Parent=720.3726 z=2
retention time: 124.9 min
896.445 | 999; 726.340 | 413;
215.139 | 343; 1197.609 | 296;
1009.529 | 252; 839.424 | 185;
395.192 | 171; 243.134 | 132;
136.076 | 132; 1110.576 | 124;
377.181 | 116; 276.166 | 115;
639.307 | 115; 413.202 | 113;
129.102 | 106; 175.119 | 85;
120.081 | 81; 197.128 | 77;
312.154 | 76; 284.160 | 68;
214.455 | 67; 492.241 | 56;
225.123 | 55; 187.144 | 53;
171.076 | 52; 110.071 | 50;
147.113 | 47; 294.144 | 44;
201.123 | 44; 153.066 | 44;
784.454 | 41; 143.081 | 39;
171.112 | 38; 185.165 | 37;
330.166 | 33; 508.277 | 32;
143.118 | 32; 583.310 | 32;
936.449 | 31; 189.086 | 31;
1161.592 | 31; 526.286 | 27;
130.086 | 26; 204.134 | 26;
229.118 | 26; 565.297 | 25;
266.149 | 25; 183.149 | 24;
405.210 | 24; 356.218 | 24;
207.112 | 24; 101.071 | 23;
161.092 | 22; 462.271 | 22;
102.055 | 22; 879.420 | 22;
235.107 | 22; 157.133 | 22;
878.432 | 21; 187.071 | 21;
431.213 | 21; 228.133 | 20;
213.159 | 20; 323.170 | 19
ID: ELSTLGLSFSETR
Certainty: almost certain, 99%
Other possibilities: none close
Theoretical neutral mass: 1438.7304 Da
Mass error: +0.2 ppm
Intensity explained: 72%
Bonds covered: 11 of 12
Neutral mass: 1438.731 Da
Fragment matches:
a1: 102.055
immonium F: 120.081
internal LG-CO: 143.118
internal ST-CO: 161.092
internal ST-H2O: 171.076
internal LG: 171.112
y1: 175.119
internal ST: 189.086
internal LS: 201.123
internal SF-CO: 207.112
a2: 215.139
b2-H2O: 225.123
internal SF: 235.107
b2: 243.134
y2: 276.166
b3-H2O: 312.154
b3: 330.166
y3: 405.210
b4-H2O: 413.202
b4: 431.213
y4: 492.241
b5-H2O: 526.286
b6-H2O: 583.310
y5: 639.307
y6: 726.340
y7: 839.424
y8-H2O: 878.432
y8-NH3: 879.420
y8: 896.445
y9: 1009.529
y10: 1110.576
y11: 1197.609

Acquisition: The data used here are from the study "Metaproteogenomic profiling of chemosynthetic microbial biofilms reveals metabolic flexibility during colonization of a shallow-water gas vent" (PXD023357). Sample conditions: organism: microbial mat metagenome (Epsilon- and Gammaproteobacteria); material: filamentous microbial biofilm; setting: shallow-water marine gas vent, about 3 m depth; extract: total protein, Laemmli buffer and urea, in-gel trypsin digest; method: label-free nanoLC-MS/MS, C18, Q Exactive HF, data-dependent acquisition. Cleaved with trypsin.